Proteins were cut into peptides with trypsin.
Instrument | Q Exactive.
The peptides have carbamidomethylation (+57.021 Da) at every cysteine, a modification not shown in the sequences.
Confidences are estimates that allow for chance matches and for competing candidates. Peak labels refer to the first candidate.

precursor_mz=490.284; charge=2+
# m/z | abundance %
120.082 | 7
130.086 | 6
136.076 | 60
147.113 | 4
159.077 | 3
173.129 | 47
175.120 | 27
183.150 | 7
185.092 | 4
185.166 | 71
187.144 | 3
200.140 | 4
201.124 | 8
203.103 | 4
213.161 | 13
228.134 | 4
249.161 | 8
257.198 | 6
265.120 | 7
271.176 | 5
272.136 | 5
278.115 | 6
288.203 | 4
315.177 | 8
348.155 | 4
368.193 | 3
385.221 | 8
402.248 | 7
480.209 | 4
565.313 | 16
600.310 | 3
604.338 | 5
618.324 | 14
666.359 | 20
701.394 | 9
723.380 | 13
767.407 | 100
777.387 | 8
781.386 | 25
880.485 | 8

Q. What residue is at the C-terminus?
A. Residue: arginine (R).

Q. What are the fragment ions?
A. 175.120 = y1, 288.203 = y2, 402.248 = y3, 565.313 = y4, 666.359 = y5, 767.407 = y6, 880.485 = y7, 213.161 = b2, 271.176 = y2-NH3, 385.221 = y3-NH3, 185.166 = a2, 185.092 = internal TT-H2O, 200.140 = internal NL-CO, 203.103 = internal TT, 228.134 = internal NL, 265.120 = internal TY, 278.115 = internal YN, 480.209 = internal TTYN, 136.076 = imm. Y

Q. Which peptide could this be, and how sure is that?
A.
1) VITTYNLR (99%)

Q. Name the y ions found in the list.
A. y1, y2, y3, y4, y5, y6 and y7.

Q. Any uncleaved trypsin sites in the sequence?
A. Missed sites: 0.

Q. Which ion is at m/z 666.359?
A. m/z 666.359 = y5; the last 5 residues (TYNLR), charge 1+.